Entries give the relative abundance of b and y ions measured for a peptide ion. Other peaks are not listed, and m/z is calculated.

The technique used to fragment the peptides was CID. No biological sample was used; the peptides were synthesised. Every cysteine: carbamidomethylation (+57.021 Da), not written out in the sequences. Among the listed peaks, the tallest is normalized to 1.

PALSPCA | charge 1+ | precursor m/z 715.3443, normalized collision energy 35
250.086;0.090 y2
282.181;0.020 b3
347.138;1.000 y3
369.213;0.120 b4
434.170;0.220 y4
466.266;0.040 b5
547.254;0.040 y5
626.297;0.080 b6

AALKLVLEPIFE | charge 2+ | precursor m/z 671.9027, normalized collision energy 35
295.129;0.230 y2
384.261;0.020 b4
468.300;0.030 b9++
497.345;0.030 b5
505.266;0.930 y4
524.842;0.050 b10++
596.413;0.240 b6
598.376;0.340 b11++
600.866;0.030 y10++
634.308;0.420 y5
636.384;0.010 y11++
709.497;0.520 b7
747.392;0.170 y6
838.540;1.000 b8
846.461;0.030 y7
959.545;0.030 y8
1048.677;0.460 b10
1195.745;0.060 b11

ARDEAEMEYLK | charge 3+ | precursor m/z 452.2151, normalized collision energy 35
130.602;0.020 y2++
147.113;0.080 y1
228.146;0.030 b2
236.611;0.030 b4++
260.197;0.080 y2
272.130;0.330 b5++
276.655;0.050 y4++
336.651;1.000 b6++
342.175;0.800 y5++
402.171;0.510 b7++
406.697;0.240 y6++
423.260;0.300 y3
466.693;0.130 b8++
472.215;0.180 b4
506.736;0.010 y8++
543.252;0.440 b5
548.224;0.110 b9++
552.303;0.600 y4
564.250;0.020 y9++
604.766;0.210 b10++
642.300;0.020 y10++
672.295;0.510 b6
683.343;0.990 y5
803.335;0.030 b7
812.386;0.210 y6
1095.441;0.020 b9

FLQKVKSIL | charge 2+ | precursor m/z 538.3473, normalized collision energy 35
245.186;0.080 y2
261.160;0.540 b2
332.218;0.040 y3
372.742;0.040 b6++
389.218;0.250 b3
408.271;0.190 y7++
416.258;0.080 b7++
460.313;0.310 y4
464.813;0.350 y8++
472.800;1.000 b8++
517.313;0.160 b4
559.381;0.320 y5
616.382;0.430 b5
687.476;0.580 y6
744.477;0.320 b6
815.535;0.620 y7
831.509;0.120 b7
928.619;0.020 y8
944.593;0.120 b8

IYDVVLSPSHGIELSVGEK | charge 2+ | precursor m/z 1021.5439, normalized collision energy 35
392.182;0.030 b3
432.245;0.020 y4
491.250;0.040 b4
519.277;0.020 y5
590.318;0.060 b5
626.830;0.030 y12++
632.361;0.040 y6
703.403;0.030 b6
726.888;0.050 y14++
761.404;0.030 y7
762.409;0.020 b14++
776.422;0.040 y15++
790.435;0.110 b7
825.957;0.070 y16++
874.488;0.010 y8
883.970;0.030 b17++
931.509;0.070 y9
965.002;0.010 y18++
1068.568;0.040 y10
1111.578;0.020 b10
1155.600;0.010 y11
1252.653;1.000 y12
1281.684;0.020 b12
1339.685;0.150 y13
1410.726;0.030 b13
1452.769;0.110 y14
1523.810;0.020 b14
1551.838;0.030 y15
1709.911;0.020 b16

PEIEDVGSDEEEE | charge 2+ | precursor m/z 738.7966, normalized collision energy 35
227.103;0.020 b2
277.103;0.040 y2
340.187;0.040 b3
406.146;0.020 y3
469.229;0.110 b4
535.188;0.040 y4
584.256;0.150 b5
650.215;0.130 y5
683.325;0.890 b6
794.269;1.000 y7
827.378;0.150 b8
893.337;0.130 y8
942.405;0.060 b9
1008.364;0.110 y9
1071.448;0.060 b10
1137.407;0.050 y10
1200.490;0.100 b11
1329.533;0.100 b12

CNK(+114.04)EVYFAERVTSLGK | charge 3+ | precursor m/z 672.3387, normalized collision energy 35
204.134;0.020 y2
275.081;0.020 b2
317.218;0.030 y3
373.169;0.050 b5++
380.737;0.090 y7++
404.250;0.060 y4
445.259;0.050 y8++
454.700;0.050 b6++
480.777;0.130 y9++
505.298;0.050 y5
517.219;0.090 b3
528.234;0.030 b7++
554.311;0.280 y10++
563.753;0.010 b8++
604.366;0.050 y6
635.843;0.830 y11++
646.261;0.060 b4
685.377;0.530 y12++
706.325;0.030 b10++
745.330;0.140 b5
749.899;1.000 y13++
760.468;0.050 y7
806.383;0.040 b12++
849.899;0.030 b13++
870.968;0.160 y14++
889.510;0.080 y8
906.441;0.070 b14++
908.393;0.030 b6
927.989;0.040 y15++
934.952;0.080 b15++
960.547;0.030 y9
1107.616;0.010 y10
1126.499;0.020 b8

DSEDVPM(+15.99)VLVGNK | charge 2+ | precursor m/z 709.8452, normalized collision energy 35
318.177;0.100 y3
332.109;0.020 b3
417.246;0.070 y4
437.247;0.020 y8++
447.136;0.080 b4
530.330;0.050 y5
546.204;0.400 b5
608.816;0.060 y11++
629.398;0.030 y6
652.332;0.020 y12++
790.292;0.030 b7
873.486;1.000 y8
889.361;0.040 b8
972.555;0.060 y9
1002.445;0.070 b9
1087.582;0.050 y10
1101.513;0.160 b10
1272.578;0.020 b12

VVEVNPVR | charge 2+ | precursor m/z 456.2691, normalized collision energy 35
175.119;0.070 y1
199.144;0.370 b2
328.187;0.150 b3
357.201;0.060 y6++
371.240;0.380 y3
406.735;0.070 y7++
427.255;0.140 b4
485.283;0.260 y4
541.298;0.090 b5
584.352;0.280 y5
713.394;1.000 y6
737.419;0.020 b7
812.462;0.030 y7

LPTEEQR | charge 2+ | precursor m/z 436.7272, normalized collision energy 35
175.119;0.010 y1
211.144;0.080 b2
303.178;0.140 y2
312.192;0.010 b3
331.659;0.060 y5++
380.185;1.000 y6++
432.220;0.010 y3
561.263;0.060 y4
570.277;0.070 b5
662.310;0.240 y5
759.363;0.070 y6